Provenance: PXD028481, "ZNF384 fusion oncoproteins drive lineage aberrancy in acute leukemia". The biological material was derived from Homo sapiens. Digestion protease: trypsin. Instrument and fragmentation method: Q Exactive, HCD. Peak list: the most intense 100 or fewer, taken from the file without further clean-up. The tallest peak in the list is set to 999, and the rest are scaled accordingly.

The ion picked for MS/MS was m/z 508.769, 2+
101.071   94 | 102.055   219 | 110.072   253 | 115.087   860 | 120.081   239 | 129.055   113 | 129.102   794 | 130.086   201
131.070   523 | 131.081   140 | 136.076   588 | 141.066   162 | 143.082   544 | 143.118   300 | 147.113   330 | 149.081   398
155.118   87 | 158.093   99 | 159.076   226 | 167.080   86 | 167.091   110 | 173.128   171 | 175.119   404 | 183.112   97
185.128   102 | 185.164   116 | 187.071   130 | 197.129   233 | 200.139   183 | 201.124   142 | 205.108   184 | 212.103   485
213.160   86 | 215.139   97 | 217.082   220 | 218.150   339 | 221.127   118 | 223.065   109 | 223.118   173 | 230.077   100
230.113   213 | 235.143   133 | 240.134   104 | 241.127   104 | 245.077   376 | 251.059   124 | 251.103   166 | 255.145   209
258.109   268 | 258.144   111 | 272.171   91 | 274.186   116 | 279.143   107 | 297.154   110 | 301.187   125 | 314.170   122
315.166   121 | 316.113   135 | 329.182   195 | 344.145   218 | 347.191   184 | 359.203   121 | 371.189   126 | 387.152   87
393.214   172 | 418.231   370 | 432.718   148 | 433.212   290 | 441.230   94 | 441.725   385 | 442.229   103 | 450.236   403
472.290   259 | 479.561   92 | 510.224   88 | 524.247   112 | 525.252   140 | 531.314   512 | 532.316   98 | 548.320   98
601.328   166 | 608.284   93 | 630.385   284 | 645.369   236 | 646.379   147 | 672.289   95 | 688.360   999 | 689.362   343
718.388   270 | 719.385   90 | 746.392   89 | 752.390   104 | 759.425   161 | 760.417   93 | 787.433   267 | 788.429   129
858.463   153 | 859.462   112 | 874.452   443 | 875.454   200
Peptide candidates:
- AADEVLAEAK (0.99)
Mods: none; Backbone bonds with an ion: 8 of 9; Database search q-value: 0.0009; Protein: Parafibromin (CDC73, Q6P1J9); Protein's organism: Homo sapiens; Measured neutral mass: 1015.523 Da; Residues the ladder does not order: none
Identified fragments: immonium E at 102.055, a2+ at 115.087, y1-H2O+ at 129.102, y1-NH3+ at 130.086, b2+ at 143.082, y1+ at 147.113, y2-H2O+ at 200.139, y2-NH3+ at 201.124, y2+ at 218.150, a3+ at 230.113, b3+ at 258.109, int LAE at 314.170, int ADE at 316.113, y3-H2O+ at 329.182, int DEV at 344.145, y3+ at 347.191, b4+ at 387.152, y4+ at 418.231, y5+ at 531.314, y5+ isotope at 532.316, y6+ at 630.385, y7+ at 759.425, y8+ at 874.452, y8+ isotope at 875.454